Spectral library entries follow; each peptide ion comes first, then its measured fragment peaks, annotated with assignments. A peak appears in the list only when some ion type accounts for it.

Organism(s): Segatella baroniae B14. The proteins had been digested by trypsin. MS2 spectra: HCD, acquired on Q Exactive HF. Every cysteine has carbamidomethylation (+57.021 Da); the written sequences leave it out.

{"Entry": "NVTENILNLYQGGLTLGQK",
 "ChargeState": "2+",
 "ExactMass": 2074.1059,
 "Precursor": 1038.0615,
 "x": [186.124,200.139,214.119,228.134,231.098,297.156,315.166,332.193,341.218,345.140,426.198,444.210,445.277,458.224,540.244,541.225,546.325,558.251,643.341,653.328,654.310,659.409,671.336,716.432,767.393,773.452,784.420,881.439,883.502,884.484,898.464,901.510,994.520,1011.546,1029.538,1064.573,1177.657,1274.675,1291.701,1302.670,1387.761,1404.784,1517.872,1631.912,1760.966,1862.012],
 "rel": [262,64,229,101,103,143,118,292,65,298,117,90,238,154,49,146,368,229,79,78,232,91,434,184,120,736,112,88,77,262,65,374,114,181,66,1000,427,119,841,59,129,947,155,204,75,80],
 "ion": ["a2","internal NI-CO","b2","internal NI","internal TE","b3-H2O","b3","y3","internal NIL","internal TEN","b4-H2O","b4","y4","internal TENI","b5-H2O","b5-NH3","y5","b5","a6","b6-H2O","b6-NH3","y6","b6","y7","b7-NH3","y8","b7","b8-NH3","y9-H2O","y9-NH3","b8","y9","b9-NH3","b9","p-NH3++","y10","y11","y12-NH3","y12","b11","y13-NH3","y13","y14","y15","y16","y17"]}
Probability correct: 99%

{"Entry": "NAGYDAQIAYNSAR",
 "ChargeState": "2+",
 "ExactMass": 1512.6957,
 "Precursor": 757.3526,
 "x": [136.076,141.066,158.093,159.077,169.061,175.119,186.088,193.097,221.092,226.082,243.109,292.130,333.191,336.119,407.157,447.231,521.197,575.213,610.296,681.333,794.416,922.474,993.512,1091.508,1108.539,1271.607,1328.625],
 "rel": [449,92,374,98,108,172,694,430,374,104,378,222,140,94,103,209,54,67,414,1000,697,570,572,70,824,198,416],
 "ion": ["immonium Y","internal SA-H2O","a2","internal SA","b2-NH3","y1","b2","internal GY-CO","internal GY","b3-NH3","b3","internal AGY","y3","internal GYD","internal AGYD","y4","b5","b6-NH3","y5","y6","y7","y8","y9","y10-NH3","y10","y11","y12"]}
Probability correct: 99%